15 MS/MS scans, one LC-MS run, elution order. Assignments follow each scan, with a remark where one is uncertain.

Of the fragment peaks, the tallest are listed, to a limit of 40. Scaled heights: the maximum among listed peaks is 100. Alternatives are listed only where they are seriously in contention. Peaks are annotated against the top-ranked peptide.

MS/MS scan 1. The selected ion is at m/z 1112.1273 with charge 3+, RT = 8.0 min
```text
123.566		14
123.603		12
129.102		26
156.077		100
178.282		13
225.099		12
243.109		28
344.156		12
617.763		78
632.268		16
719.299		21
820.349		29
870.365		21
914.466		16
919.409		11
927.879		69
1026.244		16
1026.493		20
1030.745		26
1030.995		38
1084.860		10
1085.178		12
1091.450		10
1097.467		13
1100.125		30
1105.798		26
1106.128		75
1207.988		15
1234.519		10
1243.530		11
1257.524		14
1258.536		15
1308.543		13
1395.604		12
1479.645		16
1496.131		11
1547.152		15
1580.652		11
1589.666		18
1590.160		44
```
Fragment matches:
y1 +H: 156.077
y2 +S: 243.109
y3 +T: 344.156
y7: 632.268
y8 +S: 719.299
y9 +T: 820.349
y10 +V: 919.409
y16: 1479.645
b10: 1234.519
b10^2: 617.763
b15^2: 870.365
b16^2 +D: 927.879
b22^2: 1207.988
b23^2 +V: 1257.524
b31^2: 1589.666
y2-H2O: 225.099
b20-H2O^2: 1091.450
b31-H2O^2: 1580.652
parent-H2O^3: 1105.798
parent-NH3^3: 1106.128
b31^2 iso1: 1590.160
Top candidate: VC[+57.0215]DRERSESDSSTTEDSGSNTNVTSSGGSTSH via the M+1 peak
Posterior probability: 90%
Other candidates: nothing close

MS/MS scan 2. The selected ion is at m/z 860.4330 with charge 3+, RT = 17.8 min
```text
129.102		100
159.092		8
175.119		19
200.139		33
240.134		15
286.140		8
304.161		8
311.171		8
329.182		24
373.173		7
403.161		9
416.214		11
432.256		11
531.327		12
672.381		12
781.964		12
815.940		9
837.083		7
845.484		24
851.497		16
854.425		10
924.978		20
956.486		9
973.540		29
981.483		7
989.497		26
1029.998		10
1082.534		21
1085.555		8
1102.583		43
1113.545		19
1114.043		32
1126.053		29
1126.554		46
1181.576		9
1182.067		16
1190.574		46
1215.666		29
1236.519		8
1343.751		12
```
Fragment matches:
y1 +R: 175.119
y20^2: 1029.998
y22^2 +PA: 1114.043
b3 +AAP: 240.134
b5-H2O: 432.256
parent-H2O^3: 854.425
Top candidate: AAPLPAFSGC[+57.0215]PAVN[+0.9840]GAPAQPNTGTRR
Posterior probability: 45%
Other candidates: AAPLPAFSGC[+57.0215]PAVNGAPAQPN[+0.9840]TGTRR (confidence 10%); none of these (confidence 45%)

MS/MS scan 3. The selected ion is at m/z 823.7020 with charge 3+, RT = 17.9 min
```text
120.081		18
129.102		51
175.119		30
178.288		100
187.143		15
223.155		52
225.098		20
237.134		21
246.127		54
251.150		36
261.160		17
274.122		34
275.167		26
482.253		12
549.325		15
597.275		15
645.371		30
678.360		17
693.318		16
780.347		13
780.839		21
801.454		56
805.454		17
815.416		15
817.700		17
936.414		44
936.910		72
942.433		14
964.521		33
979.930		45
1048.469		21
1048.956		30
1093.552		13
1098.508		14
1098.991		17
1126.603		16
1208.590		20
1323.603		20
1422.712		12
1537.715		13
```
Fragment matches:
y1 +R: 175.119
y4 +FRA: 549.325
y4^2: 275.167
y13^2: 780.347
y16^2 +PTN: 936.414
y17^2 +S: 979.930
y18^2 +H: 1048.469
b2 +C[+57.0215]I: 274.122
b5 +VHS: 597.275
b12-H2O: 1323.603
a2: 246.127
parent-NH3^3: 817.700
Imm-F: 120.081
y16^2 iso1: 936.910
Top candidate: C[+57.0215]IVHSPTNPGFMTC[+57.0215]SDDFRAR via the M+1 peak
Posterior probability: 90%
Other candidates: nothing close

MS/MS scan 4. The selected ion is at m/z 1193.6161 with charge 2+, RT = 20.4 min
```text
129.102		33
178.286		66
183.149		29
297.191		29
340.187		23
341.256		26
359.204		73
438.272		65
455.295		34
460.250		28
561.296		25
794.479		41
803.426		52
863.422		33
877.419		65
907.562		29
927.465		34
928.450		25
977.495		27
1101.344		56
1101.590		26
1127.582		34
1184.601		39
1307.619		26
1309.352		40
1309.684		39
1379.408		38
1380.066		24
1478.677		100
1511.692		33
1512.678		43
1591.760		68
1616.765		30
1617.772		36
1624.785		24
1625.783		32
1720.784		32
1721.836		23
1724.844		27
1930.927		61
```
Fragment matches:
y3 +PSR: 359.204
y4 +T: 460.250
y5 +T: 561.296
y7 +EI: 803.426
y12: 1307.619
y14 +GN: 1478.677
y15 +L: 1591.760
y16 +E: 1720.784
y18 +PL: 1930.927
b3 +KLV: 341.256
b4 +N: 455.295
b7 +PLE: 794.479
b8 +L: 907.562
b4-NH3: 438.272
parent-NH3^2: 1184.601
internal PLE: 340.187
Top candidate: KLVNPLELGNSSSQDEITTPSR via the M+1 peak
Posterior probability: 90%
Other candidates: nothing close

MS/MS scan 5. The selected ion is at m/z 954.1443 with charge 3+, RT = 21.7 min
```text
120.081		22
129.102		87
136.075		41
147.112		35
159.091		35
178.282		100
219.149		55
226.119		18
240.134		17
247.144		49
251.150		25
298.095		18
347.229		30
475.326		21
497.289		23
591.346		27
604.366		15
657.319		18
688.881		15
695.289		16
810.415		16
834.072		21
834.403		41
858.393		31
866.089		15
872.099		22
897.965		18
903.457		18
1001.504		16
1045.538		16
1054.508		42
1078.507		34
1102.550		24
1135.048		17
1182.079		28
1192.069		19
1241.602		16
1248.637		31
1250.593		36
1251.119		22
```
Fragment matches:
y1 +K: 147.112
y3 +TV: 347.229
y4 +K: 475.326
y5 +E: 604.366
y10: 1248.637
y11^2 +K: 688.881
y14^2 +GAD: 810.415
y15^2 +W: 903.457
y17^2 +PV: 1001.504
y20^2 +C[+57.0215]NS: 1182.079
y21^2 +H: 1250.593
y21^3: 834.072
b2 +FV: 247.144
b4 +IH: 497.289
b5 +C[+57.0215]: 657.319
b7 +NS: 858.393
b9 +PV: 1054.508
y1-H2O: 129.102
y21-H2O^2: 1241.602
a2: 219.149
internal IH: 251.150
internal HC[+57.0215]: 298.095
Imm-F: 120.081
Imm-W: 159.091
y21^3 iso1: 834.403
Top candidate: FVIHC[+57.0215]NSPVWGADKC[+57.0215]EELLEKTVK via the M+1 peak
Posterior probability: 99%
Other candidates: nothing close

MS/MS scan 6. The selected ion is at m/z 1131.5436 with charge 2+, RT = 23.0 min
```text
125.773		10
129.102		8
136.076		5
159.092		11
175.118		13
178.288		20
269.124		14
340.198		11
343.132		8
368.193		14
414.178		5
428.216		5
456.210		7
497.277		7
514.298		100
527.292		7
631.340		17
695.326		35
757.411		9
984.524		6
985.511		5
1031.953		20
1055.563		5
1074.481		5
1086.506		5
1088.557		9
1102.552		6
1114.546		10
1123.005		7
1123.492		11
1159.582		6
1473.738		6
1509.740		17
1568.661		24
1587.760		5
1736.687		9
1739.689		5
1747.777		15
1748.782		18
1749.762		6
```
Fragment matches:
y5: 514.298
y9: 984.524
y10 +A: 1055.563
y14: 1587.760
b15: 1747.777
y1-H2O: 129.102
y5-NH3: 497.277
b3-H2O: 343.132
b4-H2O: 414.178
internal PGN: 269.124
internal PGNV: 368.193
Imm-W: 159.092
b15 iso1: 1748.782
Top candidate: WSSALEDC[+57.0215]EKALELDPGNVK via the M+1 peak
Posterior probability: 60%
Other candidates: none of these (confidence 40%)

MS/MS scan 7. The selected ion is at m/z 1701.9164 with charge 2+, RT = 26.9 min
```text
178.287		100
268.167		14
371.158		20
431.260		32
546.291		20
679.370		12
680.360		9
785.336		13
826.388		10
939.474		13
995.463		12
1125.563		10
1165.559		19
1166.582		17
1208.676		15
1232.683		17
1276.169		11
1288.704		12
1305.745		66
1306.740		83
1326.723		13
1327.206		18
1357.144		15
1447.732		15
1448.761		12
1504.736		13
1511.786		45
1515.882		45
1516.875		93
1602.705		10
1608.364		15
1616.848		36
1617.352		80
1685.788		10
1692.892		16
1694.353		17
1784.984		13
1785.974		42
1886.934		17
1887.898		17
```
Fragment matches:
y4: 431.260
y5 +N[+0.9840]: 546.291
y12: 1306.740
y14 +PL: 1516.875
y17 +PGD: 1785.974
y23^2: 1232.683
y24^2 +S: 1276.169
y25^2 +T: 1326.723
y29^2: 1511.786
y31^2 +PL: 1616.848
b3 +GIP: 268.167
b10: 939.474
b12 +PE: 1165.559
b15 +PEL: 1504.736
b19: 1886.934
y12-H2O: 1288.704
y31-NH3^2: 1608.364
parent-H2O^2: 1692.892
internal PTGD: 371.158
internal PEPELL: 679.370
y31^2 iso1: 1617.352
Top candidate: GIPLPTGDTSPEPELLPGDPLPPPKEVIN[+0.9840]GNIK
Posterior probability: 90%
Other candidates: nothing close

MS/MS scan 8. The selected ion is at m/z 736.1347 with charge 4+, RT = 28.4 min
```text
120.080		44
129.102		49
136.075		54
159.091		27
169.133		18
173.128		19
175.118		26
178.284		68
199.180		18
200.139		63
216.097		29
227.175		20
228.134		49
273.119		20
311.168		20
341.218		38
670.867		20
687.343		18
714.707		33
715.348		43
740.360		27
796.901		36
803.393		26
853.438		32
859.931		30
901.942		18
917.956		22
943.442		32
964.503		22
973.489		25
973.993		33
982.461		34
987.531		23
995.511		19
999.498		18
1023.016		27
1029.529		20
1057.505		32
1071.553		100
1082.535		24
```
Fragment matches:
y1 +R: 175.118
y9: 1082.535
y14^2: 803.393
y15^2 +I: 859.931
y17^2 +NI: 973.489
y18^2 +V: 1023.016
y19^2 +P: 1071.553
y19^3: 714.707
b2 +NL: 228.134
b3 +I: 341.218
b9: 995.511
b18-H2O^2: 964.503
a2: 200.139
internal SQG: 273.119
internal PVN: 311.168
Imm-W: 159.091
y17^2 iso1: 973.993
Top candidate: NLISQGWPVNIITADHVSPLHEAC[+57.0215]LR via the M+1 peak
Posterior probability: 90%
Other candidates: nothing close

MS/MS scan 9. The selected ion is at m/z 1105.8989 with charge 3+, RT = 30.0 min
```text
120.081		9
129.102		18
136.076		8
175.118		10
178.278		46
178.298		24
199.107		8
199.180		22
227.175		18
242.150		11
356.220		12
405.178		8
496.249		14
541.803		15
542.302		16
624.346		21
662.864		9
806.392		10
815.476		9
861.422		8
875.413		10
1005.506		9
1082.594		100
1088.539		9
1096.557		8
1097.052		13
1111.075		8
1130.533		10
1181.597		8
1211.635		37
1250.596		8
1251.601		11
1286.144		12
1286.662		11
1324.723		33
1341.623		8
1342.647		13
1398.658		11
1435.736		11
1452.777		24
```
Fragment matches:
y1 +R: 175.118
y4 +GYT: 496.249
y5 +K: 624.346
y9: 1082.594
y9^2: 541.803
y10 +E: 1211.635
y11 +L: 1324.723
y11^2: 662.864
y12 +Q: 1452.777
y20^2: 1250.596
y21^2 +A: 1286.144
b2 +LL: 227.175
b3 +E: 356.220
b7: 815.476
b14^2: 875.413
y12-NH3: 1435.736
a2: 199.180
internal PT: 199.107
internal QL: 242.150
internal EFQ: 405.178
Imm-F: 120.081
Imm-Y: 136.076
y9^2 iso1: 542.302
Top candidate: LLEFQLALKDC[+57.0215]EEC[+57.0215]IQLEPTFIKGYTR via the M+1 peak
Posterior probability: 90%
Other candidates: nothing close

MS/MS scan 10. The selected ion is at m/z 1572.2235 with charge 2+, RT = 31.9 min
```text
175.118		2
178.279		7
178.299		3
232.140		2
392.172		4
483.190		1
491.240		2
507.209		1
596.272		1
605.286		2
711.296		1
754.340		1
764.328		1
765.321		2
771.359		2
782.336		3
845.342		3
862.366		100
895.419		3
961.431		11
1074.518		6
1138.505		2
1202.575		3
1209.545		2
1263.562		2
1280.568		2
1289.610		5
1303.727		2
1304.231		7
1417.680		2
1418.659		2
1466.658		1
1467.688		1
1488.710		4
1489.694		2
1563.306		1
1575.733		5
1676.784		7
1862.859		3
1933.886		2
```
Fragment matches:
y1 +R: 175.118
y2 +G: 232.140
y3 +C[+57.0215]: 392.172
y4 +V: 491.240
y5 +N: 605.286
y6 +C[+57.0215]: 765.321
y7 +P: 862.366
y8 +V: 961.431
y9 +L: 1074.518
y10 +Q: 1202.575
y11 +S: 1289.610
y12 +Q: 1417.680
y13 +A: 1488.710
y14 +S: 1575.733
y15 +T: 1676.784
y16 +W: 1862.859
y17 +A: 1933.886
b4: 483.190
b5 +L: 596.272
b6 +D: 711.296
b7 +A: 782.336
b8 +L: 895.419
b10 +NE: 1138.505
b11 +A: 1209.545
b12 +A: 1280.568
b13 +W: 1466.658
y7-NH3: 845.342
b7-H2O: 764.328
b12-NH3: 1263.562
a7: 754.340
internal YDLD: 507.209
Top candidate: GFYDLDALNEAAWTSAQSQLVPC[+57.0215]NVC[+57.0215]GR via the M+1 peak
Posterior probability: 99%
Other candidates: nothing close

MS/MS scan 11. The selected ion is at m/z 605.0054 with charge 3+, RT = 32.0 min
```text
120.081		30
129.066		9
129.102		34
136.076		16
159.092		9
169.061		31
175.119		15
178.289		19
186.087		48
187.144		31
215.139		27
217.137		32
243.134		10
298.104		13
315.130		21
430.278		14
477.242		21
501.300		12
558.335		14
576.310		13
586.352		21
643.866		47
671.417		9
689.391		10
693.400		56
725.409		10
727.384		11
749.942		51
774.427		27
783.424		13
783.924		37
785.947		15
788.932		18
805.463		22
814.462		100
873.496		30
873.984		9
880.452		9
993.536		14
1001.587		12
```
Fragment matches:
y1 +R: 175.119
y4 +AAL: 430.278
y5 +Q: 558.335
y6 +L: 671.417
y7 +C: 774.427
y8 +V: 873.496
y9 +K: 1001.587
y9^2: 501.300
y11^2 +GL: 586.352
y12^2 +D: 643.866
y13^2 +V: 693.400
y14^2 +L: 749.942
y15^2 +E: 814.462
b2 +GQ: 186.087
b3 +E: 315.130
y15-H2O^2: 805.463
b2-NH3: 169.061
b3-NH3: 298.104
internal EL-CO: 215.139
internal EL: 243.134
Top candidate: GQELVDGLKVCLQAALR
Posterior probability: 99%
Other candidates: nothing close

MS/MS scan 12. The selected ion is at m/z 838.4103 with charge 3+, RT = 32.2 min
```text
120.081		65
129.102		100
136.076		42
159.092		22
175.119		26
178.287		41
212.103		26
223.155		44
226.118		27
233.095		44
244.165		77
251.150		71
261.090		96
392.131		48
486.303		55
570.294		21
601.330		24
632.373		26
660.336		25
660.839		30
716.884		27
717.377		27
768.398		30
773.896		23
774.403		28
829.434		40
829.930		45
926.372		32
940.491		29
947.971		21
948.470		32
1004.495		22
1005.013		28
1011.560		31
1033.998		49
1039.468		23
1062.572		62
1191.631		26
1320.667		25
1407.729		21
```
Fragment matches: no ion series assigned
Top candidate: not identified

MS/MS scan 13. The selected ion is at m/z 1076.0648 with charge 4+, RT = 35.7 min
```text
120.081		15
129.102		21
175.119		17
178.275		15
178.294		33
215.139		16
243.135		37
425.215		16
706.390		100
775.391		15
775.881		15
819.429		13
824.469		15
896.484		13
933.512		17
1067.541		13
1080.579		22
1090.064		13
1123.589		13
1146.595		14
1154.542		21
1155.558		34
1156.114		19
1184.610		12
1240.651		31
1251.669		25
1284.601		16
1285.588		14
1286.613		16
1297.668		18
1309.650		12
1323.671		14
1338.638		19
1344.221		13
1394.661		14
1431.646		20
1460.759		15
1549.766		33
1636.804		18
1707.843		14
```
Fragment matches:
y1 +R: 175.119
y3 +SY: 425.215
y6 +PLA: 706.390
y8 +NI: 933.512
y9 +F: 1080.579
y11 +NE: 1323.671
y13 +PE: 1549.766
y13^2: 775.391
y14 +S: 1636.804
y15 +A: 1707.843
b11: 1251.669
b15^2: 824.469
b23^2: 1240.651
b20-H2O^2: 1090.064
b21-H2O^2: 1146.595
internal TL: 215.139
Imm-F: 120.081
Top candidate: SPVQIKNHFSIPISVFEGDTLLGIASPENEFNIPLASYR via the M+1 peak
Posterior probability: 90%
Other candidates: nothing close

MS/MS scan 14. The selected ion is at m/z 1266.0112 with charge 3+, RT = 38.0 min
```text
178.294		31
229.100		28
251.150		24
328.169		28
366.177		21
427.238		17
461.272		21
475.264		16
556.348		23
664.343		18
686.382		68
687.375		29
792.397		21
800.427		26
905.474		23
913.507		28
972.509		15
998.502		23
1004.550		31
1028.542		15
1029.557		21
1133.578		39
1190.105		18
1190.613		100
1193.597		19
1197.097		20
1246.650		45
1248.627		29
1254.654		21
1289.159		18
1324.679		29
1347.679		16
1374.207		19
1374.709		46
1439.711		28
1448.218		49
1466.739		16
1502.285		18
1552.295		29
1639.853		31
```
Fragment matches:
y5: 475.264
y10: 972.509
b18^2: 1029.557
b22^2: 1254.654
y9-H2O^2: 427.238
b8-NH3: 913.507
Top candidate: LIPNQNHLLDSLTLELQDVITHAMITIAPDGGVSR via the M+1 peak
Posterior probability: 35%
Other candidates: none of these (confidence 65%)

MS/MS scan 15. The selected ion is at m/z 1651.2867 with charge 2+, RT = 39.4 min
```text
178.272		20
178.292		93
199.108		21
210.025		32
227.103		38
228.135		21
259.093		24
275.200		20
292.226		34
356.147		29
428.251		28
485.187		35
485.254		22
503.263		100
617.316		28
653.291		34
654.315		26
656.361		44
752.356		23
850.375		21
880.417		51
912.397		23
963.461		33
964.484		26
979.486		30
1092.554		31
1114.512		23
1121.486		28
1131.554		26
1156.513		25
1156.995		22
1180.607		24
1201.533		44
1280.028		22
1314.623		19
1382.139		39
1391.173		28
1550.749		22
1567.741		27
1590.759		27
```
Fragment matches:
y10: 1114.512
y11 +S: 1201.533
y12 +I: 1314.623
y14 +FQ[+0.9840]: 1590.759
b7: 850.375
b8 +L: 963.461
b10-H2O: 1131.554
Top candidate: MLYDQAQLSVVYTQAFQ[+0.9840]ISGDEFYADVAK
Posterior probability: 45%
Other candidates: MLYDQAQLSVVYTQ[+0.9840]AFQISGDEFYADVAK (confidence 10%); none of these (confidence 45%)

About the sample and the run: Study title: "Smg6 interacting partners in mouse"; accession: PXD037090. organism=Mus musculus. The sample: material: chromatoid body from testis; genotype: control (Smg6 floxed, Ngn3-Cre negative); extract: DDX4 immunoprecipitation (chromatoid body isolation). The peptides result from digestion with trypsin. Note that the data were acquired on LTQ Orbitrap Elite with HCD fragmentation.